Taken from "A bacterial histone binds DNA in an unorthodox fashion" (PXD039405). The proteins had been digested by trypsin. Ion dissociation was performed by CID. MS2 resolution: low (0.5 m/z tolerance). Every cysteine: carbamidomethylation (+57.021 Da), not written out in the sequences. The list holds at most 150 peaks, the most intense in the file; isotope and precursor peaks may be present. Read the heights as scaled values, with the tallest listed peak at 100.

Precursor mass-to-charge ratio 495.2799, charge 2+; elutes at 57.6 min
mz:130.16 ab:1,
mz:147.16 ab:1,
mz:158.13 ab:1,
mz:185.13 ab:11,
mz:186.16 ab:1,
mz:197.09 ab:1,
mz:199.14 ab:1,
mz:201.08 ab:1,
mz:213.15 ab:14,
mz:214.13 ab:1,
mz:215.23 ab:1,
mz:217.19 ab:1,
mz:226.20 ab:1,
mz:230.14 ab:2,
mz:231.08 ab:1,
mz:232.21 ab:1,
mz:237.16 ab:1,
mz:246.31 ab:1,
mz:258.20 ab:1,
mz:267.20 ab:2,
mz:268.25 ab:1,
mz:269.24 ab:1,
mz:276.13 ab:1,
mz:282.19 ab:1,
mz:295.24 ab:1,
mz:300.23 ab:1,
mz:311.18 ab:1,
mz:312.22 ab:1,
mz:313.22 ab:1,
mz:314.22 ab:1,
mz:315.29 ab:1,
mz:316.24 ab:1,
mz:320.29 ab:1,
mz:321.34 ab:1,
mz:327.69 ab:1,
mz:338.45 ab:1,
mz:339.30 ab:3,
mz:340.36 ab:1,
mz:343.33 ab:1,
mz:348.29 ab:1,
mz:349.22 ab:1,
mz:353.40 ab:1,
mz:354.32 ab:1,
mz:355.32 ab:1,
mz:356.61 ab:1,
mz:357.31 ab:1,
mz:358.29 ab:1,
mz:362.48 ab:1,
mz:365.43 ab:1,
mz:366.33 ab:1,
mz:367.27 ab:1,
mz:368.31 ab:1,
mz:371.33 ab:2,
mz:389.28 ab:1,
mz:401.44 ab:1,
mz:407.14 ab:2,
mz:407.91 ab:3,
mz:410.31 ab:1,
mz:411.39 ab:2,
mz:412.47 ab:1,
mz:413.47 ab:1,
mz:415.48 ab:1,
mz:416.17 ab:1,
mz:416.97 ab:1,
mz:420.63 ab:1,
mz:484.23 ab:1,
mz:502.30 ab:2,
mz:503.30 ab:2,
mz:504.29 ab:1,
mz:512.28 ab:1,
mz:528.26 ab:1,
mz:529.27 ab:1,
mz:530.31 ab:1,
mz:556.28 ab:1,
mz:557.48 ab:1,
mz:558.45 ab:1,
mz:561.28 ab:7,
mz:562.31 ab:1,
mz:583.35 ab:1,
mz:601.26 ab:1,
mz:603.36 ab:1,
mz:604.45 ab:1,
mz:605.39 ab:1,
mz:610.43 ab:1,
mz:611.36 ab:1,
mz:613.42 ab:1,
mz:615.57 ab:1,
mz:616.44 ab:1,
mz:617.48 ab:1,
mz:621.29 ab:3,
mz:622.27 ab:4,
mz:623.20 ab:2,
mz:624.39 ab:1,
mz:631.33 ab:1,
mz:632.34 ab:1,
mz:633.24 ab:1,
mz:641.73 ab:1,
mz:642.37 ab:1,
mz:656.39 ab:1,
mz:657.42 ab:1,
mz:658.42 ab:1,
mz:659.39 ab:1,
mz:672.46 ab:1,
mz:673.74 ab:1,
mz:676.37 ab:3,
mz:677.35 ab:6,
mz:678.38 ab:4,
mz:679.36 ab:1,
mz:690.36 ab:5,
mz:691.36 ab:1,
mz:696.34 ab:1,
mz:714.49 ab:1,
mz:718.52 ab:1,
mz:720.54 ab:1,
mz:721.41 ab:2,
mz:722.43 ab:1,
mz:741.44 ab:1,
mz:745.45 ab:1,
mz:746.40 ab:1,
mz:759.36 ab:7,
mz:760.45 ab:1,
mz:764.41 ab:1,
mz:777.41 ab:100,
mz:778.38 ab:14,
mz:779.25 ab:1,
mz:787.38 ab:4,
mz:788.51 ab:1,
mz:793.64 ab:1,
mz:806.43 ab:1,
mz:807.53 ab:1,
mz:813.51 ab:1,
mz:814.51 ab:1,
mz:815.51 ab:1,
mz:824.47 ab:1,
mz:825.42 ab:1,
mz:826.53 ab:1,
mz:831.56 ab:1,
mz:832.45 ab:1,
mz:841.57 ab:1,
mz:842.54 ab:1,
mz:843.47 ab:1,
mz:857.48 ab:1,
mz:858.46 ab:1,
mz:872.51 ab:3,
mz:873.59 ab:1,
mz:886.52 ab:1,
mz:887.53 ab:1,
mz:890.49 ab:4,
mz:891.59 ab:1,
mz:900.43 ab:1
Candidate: VLSETALEK (99%)
Modified residues: none; Calculated mass: 988.5441 Da; Precursor error: +1.2 ppm; Backbone bonds with an ion: 4 of 8; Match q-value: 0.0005; Protein's organism: Bdellovibrio bacteriovorus; Observed mass: 988.545 Da
Peak annotations: 777.41 (y7+); 778.38 (y7+ 13C); 213.15 (b2+); 185.13 (a2+); 561.28 (y5+); 759.36 (y7-H2O+); 690.36 (y6+); 890.49 (y8+); 872.51 (y8-H2O+); 371.33 (y3-H2O+); 760.45 (y7-H2O+ 13C); 691.36 (y6+ 13C); 562.31 (y5+ 13C); 891.59 (y8+ 13C); 873.59 (y8-H2O+ 13C)